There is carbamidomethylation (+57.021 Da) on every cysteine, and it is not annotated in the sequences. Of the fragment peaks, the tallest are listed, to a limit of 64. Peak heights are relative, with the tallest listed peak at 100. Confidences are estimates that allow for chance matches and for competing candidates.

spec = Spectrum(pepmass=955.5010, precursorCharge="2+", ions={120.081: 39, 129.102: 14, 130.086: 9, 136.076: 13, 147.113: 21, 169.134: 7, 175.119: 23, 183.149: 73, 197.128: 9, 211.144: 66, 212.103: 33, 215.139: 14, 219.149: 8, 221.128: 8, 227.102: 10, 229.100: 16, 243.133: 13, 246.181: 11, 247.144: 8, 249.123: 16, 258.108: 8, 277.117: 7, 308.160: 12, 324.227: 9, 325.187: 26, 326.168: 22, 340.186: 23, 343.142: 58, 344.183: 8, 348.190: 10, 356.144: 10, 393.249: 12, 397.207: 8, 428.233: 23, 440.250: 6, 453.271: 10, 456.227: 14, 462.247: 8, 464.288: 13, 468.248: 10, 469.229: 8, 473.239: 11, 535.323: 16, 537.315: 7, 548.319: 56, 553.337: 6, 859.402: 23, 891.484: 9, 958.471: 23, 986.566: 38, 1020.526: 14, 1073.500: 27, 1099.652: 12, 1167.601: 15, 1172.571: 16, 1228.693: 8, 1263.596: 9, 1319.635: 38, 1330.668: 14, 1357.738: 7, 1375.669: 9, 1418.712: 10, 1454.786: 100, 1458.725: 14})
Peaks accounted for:
| m/z | ion |
|---|---|
| 175.119 | y_1+ +R |
| 548.319 | y_4+ +YPL |
| 986.566 | y_8+ |
| 1099.652 | y_9+ +L |
| 1228.693 | y_10+ +E |
| 1357.738 | y_11+ +E |
| 1454.786 | y_12+ +P |
| 229.100 | b_2+ +MP |
| 343.142 | b_3+ +N |
| 456.227 | b_4+ +L |
| 428.233 | a_4+ |
| 324.227 | int. LPL |
| 325.187 | int. PNL |
| 340.186 | int. LPE |
| 356.144 | int. PEE |
| 453.271 | int. ELPL |
| 469.229 | int. LPEE |
| 136.076 | imm. Y |
Best match: MPNLPEELPLLDYPLR (confidence 90%)
Modified residues: none; Molecular formula: C88H140N20O25S; Monoisotopic mass: 1909.0019 Da; Explained intensity: 38%; Backbone bonds with an ion: 9 of 15; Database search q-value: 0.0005; Precursor neutral mass: 1908.987 Da; Stretches of unproven order: M1-P2, P9-D12, Y13-L15

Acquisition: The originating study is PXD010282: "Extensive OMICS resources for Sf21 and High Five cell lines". The study covers Spodoptera frugiperda and Trichoplusia ni. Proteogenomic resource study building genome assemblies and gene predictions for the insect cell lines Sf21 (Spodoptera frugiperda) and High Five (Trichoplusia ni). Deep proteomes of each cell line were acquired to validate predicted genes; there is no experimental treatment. Conditions of this sample: strain: Sf21; material: cells; extract: tryptic peptides, high pH reversed-phase prefractionated; method: MaxQuant Andromeda peak list, HCD FTMS. The enzyme used for digestion was trypsin. The peak lists were processed by MaxQuant, which moves fragments of known charge to their 1+ m/z.